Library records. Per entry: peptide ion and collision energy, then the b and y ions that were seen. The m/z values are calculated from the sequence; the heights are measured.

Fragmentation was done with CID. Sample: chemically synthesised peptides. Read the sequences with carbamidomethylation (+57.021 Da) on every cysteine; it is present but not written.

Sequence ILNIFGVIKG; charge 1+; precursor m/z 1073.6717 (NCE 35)
341.218 , 14 = b3
416.287 , 3 = y4
454.302 , 11 = b4
473.308 , 25 = y5
601.371 , 11 = b5
620.377 , 36 = y6
658.392 , 22 = b6
733.461 , 11 = y7
757.461 , 94 = b7
847.504 , 17 = y8
870.545 , 100 = b8
998.640 , 17 = b9

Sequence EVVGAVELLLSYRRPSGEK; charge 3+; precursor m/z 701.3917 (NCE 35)
229.118 , 3 = b2
415.236 , 3 = y7(2+)
540.283 , 5 = y9(2+)
555.314 , 3 = b6
596.825 , 5 = y10(2+)
653.367 , 8 = y11(2+)
673.363 , 21 = y6
684.356 , 23 = b7
709.909 , 8 = y12(2+)
715.406 , 8 = b13(2+)
774.431 , 44 = y13(2+)
793.457 , 5 = b14(2+)
797.440 , 3 = b8
823.965 , 74 = y14(2+)
829.464 , 8 = y7
841.983 , 5 = b15(2+)
859.483 , 26 = y15(2+)
885.499 , 5 = b16(2+)
887.994 , 100 = y16(2+)
910.524 , 5 = b9
914.010 , 5 = b17(2+)
937.528 , 79 = y17(2+)
978.531 , 8 = b18(2+)
987.063 , 5 = y18(2+)
1023.608 , 10 = b10

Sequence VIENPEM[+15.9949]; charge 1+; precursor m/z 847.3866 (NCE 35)
295.096 , 3 = y2
342.202 , 4 = b3
392.149 , 100 = y3
456.245 , 6 = b4
506.192 , 38 = y4
553.298 , 3 = b5
635.234 , 14 = y5
682.341 , 21 = b6
748.318 , 2 = y6

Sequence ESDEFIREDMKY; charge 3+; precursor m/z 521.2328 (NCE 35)
182.081 , 20 = y1
217.082 , 3 = b2
278.625 , 2 = y4(2+)
310.176 , 7 = y2
343.147 , 3 = y5(2+)
421.197 , 100 = y6(2+)
439.206 , 8 = b7(2+)
441.217 , 13 = y3
461.151 , 3 = b4
477.739 , 55 = y7(2+)
503.727 , 60 = b8(2+)
551.273 , 87 = y8(2+)
556.244 , 7 = y4
561.241 , 2 = b9(2+)
615.795 , 13 = y9(2+)
626.761 , 1 = b10(2+)
673.308 , 10 = y10(2+)
685.286 , 14 = y5
690.809 , 12 = b11(2+)
841.387 , 4 = y6